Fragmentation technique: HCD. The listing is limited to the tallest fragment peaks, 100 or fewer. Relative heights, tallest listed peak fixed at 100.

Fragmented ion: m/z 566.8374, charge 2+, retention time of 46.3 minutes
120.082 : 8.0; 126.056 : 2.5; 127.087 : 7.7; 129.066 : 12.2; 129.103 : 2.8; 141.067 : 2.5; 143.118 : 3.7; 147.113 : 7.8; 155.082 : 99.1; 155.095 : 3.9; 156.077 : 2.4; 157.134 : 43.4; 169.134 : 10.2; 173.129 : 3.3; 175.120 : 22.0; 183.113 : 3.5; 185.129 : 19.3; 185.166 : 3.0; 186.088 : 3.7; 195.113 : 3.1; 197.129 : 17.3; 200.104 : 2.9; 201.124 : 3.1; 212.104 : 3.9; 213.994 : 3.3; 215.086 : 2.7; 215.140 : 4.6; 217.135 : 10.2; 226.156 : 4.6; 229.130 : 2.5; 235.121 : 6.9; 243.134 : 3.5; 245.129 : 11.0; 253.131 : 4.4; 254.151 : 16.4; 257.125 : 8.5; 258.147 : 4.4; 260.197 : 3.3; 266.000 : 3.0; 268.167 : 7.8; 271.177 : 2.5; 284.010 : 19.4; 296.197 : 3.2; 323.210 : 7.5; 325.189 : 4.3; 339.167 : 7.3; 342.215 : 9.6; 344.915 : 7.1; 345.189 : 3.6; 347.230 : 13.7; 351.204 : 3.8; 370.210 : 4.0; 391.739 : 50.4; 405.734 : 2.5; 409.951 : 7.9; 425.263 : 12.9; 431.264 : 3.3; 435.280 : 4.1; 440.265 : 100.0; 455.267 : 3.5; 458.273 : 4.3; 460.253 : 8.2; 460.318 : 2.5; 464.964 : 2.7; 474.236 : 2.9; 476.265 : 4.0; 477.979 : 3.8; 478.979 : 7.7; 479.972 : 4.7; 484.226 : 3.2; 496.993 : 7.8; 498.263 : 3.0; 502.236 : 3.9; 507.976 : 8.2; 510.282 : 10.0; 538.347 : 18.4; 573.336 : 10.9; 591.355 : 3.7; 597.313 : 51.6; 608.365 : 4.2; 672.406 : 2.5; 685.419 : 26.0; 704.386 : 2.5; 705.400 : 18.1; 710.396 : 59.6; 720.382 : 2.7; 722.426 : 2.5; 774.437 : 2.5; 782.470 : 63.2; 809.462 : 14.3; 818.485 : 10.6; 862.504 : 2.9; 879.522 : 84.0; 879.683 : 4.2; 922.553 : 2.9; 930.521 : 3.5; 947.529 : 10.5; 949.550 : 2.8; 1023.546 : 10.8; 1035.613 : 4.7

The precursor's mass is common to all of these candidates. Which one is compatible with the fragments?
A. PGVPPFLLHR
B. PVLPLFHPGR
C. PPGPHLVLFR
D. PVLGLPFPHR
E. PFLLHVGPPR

Option: A; peptide: PGVPPFLLHR.

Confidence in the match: 0.99
Ions assigned: 440.27 is y(7)(2+), 155.08 is b(2), 879.52 is y(7), 782.47 is y(6), 391.74 is y(6)(2+), 685.42 is y(5), 175.12 is y(1), 538.35 is y(4), 197.13 is VP internal, 254.15 is b(3), 425.26 is y(3), 245.13 is PF internal, 217.14 is PF-28 internal, 169.13 is VP-28 internal, 120.08 is imm. F, 127.09 is a(2), 323.21 is a(4), 1035.61 is y(9), 226.16 is a(3), 351.20 is b(4), 455.27 is PPFL internal, 195.11 is PP internal, 862.50 is y(7)-17